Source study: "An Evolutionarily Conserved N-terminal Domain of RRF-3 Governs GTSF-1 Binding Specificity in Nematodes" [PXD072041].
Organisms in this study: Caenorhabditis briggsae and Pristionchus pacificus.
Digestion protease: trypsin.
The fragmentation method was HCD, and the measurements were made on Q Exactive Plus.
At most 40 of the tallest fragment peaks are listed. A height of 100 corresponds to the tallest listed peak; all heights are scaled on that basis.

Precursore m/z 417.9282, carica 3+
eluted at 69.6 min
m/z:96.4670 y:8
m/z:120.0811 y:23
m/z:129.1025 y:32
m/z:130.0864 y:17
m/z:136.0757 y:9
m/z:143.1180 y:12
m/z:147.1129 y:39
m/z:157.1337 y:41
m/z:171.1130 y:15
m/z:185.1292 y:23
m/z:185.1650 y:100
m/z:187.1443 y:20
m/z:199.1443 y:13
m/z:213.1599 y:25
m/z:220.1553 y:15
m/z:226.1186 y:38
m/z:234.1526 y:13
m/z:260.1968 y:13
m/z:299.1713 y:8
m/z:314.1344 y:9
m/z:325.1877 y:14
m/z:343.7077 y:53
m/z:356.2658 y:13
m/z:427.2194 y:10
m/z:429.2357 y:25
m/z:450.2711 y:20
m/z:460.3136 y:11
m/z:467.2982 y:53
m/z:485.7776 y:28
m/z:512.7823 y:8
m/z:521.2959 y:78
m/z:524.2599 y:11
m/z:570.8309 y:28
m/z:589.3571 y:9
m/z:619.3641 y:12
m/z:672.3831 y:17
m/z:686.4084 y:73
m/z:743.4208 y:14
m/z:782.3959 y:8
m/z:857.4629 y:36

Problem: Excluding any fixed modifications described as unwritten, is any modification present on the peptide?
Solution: Negative.

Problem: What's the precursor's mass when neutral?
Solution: That works out to 1250.763 Da: (m/z − 1.00728) × 3.

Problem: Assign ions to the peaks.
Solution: y1 = 147.1129; y2 = 260.1968; y3^2 = 187.1443; y4 = 460.3136; y5 = 589.3571; y6 = 686.4084; y6^2 = 343.7077; b4 = 467.2982; b4^2 = 234.1526; y1-H2O = 129.1025; y1-NH3 = 130.0864; b4-NH3 = 450.2711; int. PES = 314.1344; int. PQV = 325.1877; int. PESI = 427.2194

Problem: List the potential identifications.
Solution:
- KLPQVPESILK [99%]

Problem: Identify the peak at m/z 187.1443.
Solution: m/z 187.1443 represents y3^2, namely the last 3 residues (ILK), charge 2+.

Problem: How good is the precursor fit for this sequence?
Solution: Theoretical m/z 417.9272; mass error +2.4 ppm.

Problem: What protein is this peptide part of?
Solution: Large ribosomal subunit protein uL30 (WBGene00094465, A0A2A6BUE6, Pristionchus pacificus), residues 6 to 16.